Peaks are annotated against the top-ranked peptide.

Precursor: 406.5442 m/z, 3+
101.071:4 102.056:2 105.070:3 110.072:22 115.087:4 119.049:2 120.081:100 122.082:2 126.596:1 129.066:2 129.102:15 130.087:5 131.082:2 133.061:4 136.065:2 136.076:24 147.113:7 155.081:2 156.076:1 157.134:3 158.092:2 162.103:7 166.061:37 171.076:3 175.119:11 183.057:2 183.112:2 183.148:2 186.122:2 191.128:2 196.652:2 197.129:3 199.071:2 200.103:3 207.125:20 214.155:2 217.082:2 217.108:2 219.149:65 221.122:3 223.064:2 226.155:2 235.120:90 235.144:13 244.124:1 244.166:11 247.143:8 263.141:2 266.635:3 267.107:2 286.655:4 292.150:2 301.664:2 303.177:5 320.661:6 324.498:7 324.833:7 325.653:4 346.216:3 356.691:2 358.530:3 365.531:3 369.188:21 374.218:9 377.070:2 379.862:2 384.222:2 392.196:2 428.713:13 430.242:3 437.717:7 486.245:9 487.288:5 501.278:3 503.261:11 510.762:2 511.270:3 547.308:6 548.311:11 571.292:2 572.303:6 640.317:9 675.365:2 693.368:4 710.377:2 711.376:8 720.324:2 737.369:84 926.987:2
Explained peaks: y1 = 175.12, y3 = 303.18, y4 = 374.22, y5 = 503.26, y6 = 640.32, y6++ = 320.66, y7 = 737.37, y7++ = 369.19, y8++ = 437.72, y8+++ = 292.15, y9++ = 486.25, y9+++ = 324.50, b2 = 247.14, y1-NH3 = 158.09, y8-H2O++ = 428.71, a2 = 219.15, int(AG-CO) = 101.07, int(AG) = 129.07, int(VP) = 197.13, int(AGA) = 200.10, int(PH-CO) = 207.13, int(PH) = 235.12, int(HE) = 267.11, E immonium = 102.06, H immonium = 110.07, F immonium = 120.08, y9+++ isotope = 324.83
Proposed peptide: FVPHPHEAGAR, probability 99%
Modified residues: none
Formula: C55H80N18O14
Precursor error: +0.5 ppm
Bonds covered: 8 of 10
Organism: Burkholderia thailandensis
Observed mass: 1216.611 Da
Order not shown by the fragments: F1-V2, G9-A10

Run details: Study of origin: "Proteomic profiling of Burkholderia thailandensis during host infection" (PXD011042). The study covers Homo sapiens and Burkholderia thailandensis. The study applies BONCAT labelling (azidonorleucine incorporated through an engineered methionyl-tRNA synthetase, then biotin click chemistry and streptavidin enrichment) to Burkholderia thailandensis. It profiles the bacterial proteome during infection of A549 human lung epithelial cells and compares it with bacterial monoculture in LB. Input lysates and enriched eluates were analysed, with three biological replicates per condition for the quantitative comparison. Digestion enzyme: trypsin. Instrument of acquisition: Q Exactive.